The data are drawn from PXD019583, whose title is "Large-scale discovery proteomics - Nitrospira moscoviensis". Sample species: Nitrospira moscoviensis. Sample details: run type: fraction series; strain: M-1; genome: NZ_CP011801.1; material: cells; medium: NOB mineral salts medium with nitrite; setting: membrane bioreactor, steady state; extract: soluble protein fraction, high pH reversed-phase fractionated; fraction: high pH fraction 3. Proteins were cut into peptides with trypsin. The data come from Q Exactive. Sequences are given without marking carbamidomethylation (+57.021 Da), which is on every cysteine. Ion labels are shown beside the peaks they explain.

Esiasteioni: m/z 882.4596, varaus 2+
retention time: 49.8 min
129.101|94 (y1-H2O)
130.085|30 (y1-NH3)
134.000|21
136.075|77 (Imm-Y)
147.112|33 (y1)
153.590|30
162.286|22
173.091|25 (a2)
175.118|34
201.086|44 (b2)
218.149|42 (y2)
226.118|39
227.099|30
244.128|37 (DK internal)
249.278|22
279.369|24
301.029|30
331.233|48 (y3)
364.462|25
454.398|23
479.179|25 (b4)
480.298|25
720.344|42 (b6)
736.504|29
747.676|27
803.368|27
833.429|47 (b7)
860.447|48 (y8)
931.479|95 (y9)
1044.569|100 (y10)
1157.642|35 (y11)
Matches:
- AEYDKLIAGQQSELAK (99%)
PTMs: none
Monoisotopic mass: 1762.9101 Da
Share of listed intensity explained: 67%
Bonds covered: 9 of 15
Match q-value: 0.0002
From protein: Uncharacterized protein (NITMOv2_1138, A0A0K2G9N3)
Residues: 65-80
Neutral mass: 1762.905 Da